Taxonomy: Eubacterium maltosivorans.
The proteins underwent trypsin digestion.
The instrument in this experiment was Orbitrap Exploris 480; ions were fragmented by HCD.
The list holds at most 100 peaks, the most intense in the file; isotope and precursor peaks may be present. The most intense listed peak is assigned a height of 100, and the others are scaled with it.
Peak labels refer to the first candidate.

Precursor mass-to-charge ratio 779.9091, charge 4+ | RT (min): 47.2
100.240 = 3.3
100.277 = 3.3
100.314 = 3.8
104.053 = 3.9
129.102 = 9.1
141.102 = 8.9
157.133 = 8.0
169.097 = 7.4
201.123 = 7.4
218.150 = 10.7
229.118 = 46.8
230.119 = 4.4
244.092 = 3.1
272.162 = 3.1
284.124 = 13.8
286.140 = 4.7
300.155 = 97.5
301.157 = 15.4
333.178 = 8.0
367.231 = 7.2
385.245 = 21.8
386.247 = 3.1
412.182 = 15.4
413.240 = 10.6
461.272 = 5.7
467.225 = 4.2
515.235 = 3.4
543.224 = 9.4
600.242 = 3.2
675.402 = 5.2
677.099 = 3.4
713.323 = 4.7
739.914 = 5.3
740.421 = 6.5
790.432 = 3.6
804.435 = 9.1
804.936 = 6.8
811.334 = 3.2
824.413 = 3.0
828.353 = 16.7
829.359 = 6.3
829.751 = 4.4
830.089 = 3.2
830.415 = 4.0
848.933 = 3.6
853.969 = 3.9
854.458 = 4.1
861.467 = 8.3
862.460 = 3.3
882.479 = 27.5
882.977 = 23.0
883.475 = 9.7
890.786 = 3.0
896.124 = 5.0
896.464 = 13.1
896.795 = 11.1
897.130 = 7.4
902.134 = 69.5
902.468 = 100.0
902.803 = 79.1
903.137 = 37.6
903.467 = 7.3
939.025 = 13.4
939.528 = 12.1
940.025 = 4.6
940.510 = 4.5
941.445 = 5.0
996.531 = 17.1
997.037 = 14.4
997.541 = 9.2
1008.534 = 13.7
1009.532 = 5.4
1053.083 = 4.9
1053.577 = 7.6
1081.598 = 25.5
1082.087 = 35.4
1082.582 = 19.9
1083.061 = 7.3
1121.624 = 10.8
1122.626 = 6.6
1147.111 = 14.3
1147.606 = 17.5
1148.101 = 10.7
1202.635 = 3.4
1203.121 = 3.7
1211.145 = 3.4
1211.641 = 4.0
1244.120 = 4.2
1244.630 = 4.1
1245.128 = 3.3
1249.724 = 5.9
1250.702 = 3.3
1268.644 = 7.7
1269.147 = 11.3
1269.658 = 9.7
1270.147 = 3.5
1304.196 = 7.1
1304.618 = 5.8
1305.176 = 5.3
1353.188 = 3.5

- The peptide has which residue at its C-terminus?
  K, lysine.

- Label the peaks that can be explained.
  218.150 [y2], 333.178 [y3], 461.272 [y4], 675.402 [y6], 790.432 [y7], 861.467 [y8], 1008.534 [y9], 1121.624 [y10], 1249.724 [y11], 739.914 [y13++], 804.435 [y14++], 853.969 [y15++], 882.479 [y16++], 939.025 [y17++], 996.531 [y18++], 1053.083 [y19++], 1081.598 [y20++], 1147.111 [y21++], 1211.145 [y22++], 1268.644 [y23++], 902.134 [y25+++], 229.118 [b2], 300.155 [b3], 413.240 [b4], 824.413 [b8], 129.102 [y1-H2O], 1202.635 [y22-NH3++], 201.123 [a2], 272.162 [a3], 385.245 [a4], 141.102 [int(PA-CO)], 169.097 [int(PA)], 244.092 [int(DQ)], 284.124 [int(PAD)], 286.140 [int(GLD)], 412.182 [int(PADQ)], 543.224 [int(PADQM)], 600.242 [int(PADQMG)], 104.053 [M immonium], 230.119 [b2 isotope], 301.157 [b3 isotope], 386.247 [a4 isotope], 740.421 [y13++ isotope], 804.936 [y14++ isotope], 882.977 [y16++ isotope], 883.475 [y16++ 2nd isotope], 902.468 [y25+++ isotope], 902.803 [y25+++ 2nd isotope], 903.137 [y25+++ 3rd isotope], 939.528 [y17++ isotope], 940.025 [y17++ 2nd isotope], 997.037 [y18++ isotope], 997.541 [y18++ 2nd isotope], 1009.532 [y9 isotope], 1053.577 [y19++ isotope], 1122.626 [y10 isotope], 1147.606 [y21++ isotope], 1148.101 [y21++ 2nd isotope], 1211.641 [y22++ isotope], 1269.147 [y23++ isotope], 1269.658 [y23++ 2nd isotope]

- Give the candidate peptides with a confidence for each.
  IDAIPADQMGLDIGVETQKLFADTIKDAK
Confidence: near certain, 99%

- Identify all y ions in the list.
  y2, y3, y4, y6, y7, y8, y9, y10, y11, y13, y14, y15, y16, y17, y18, y19, y20, y21, y22, y23 and y25.

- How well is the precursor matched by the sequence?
  The m/z calculates to 779.9101, so the error is -1.2 ppm.

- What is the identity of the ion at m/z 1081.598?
  The ion y20++ gives the peak at m/z 1081.598; it corresponds to the last 20 residues (GLDIGVETQKLFADTIKDAK), charge 2+.

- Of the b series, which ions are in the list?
  b2, b3, b4 and b8.